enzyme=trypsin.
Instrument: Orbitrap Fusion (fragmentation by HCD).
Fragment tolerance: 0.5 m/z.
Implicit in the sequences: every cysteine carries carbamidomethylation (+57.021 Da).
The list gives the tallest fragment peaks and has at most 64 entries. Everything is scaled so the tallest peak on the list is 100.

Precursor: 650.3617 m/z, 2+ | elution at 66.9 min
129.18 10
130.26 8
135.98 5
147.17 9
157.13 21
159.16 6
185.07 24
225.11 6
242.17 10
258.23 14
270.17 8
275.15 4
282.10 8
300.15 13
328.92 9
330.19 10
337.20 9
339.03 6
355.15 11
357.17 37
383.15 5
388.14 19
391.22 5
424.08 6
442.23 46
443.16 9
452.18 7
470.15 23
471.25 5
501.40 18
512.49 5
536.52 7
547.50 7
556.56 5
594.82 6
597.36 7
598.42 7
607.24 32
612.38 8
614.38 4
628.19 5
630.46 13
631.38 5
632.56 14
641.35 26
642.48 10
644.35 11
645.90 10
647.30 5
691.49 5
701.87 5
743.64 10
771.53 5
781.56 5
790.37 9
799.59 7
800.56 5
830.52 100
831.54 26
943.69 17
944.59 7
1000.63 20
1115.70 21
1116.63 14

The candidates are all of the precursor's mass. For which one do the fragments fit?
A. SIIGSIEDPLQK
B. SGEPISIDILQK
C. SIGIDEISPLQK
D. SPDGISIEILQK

Best fit: D
Count the b and y ions that match: 4 for A, 6 for B, 5 for C and 16 for D.

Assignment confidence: 99%
Assigned peaks: y1 (147.17), y2 (275.15), y3 (388.14), y4 (501.40), y5 (630.46), y6 (743.64), y7 (830.52), y8 (943.69), y9 (1000.63), y10 (1115.70), y11(2+) (607.24), b2 (185.07), b3 (300.15), b4 (357.17), b5 (470.15), y1-H2O (129.18), y2-NH3 (258.23), y5-H2O (612.38), b3-H2O (282.10), b4-H2O (339.03), b5-H2O (452.18), a2 (157.13), a5 (442.23), parent-H2O(2+) (641.35), b5 isotope (471.25), y5 isotope (631.38), y7 isotope (831.54), y8 isotope (944.59), y10 isotope (1116.63)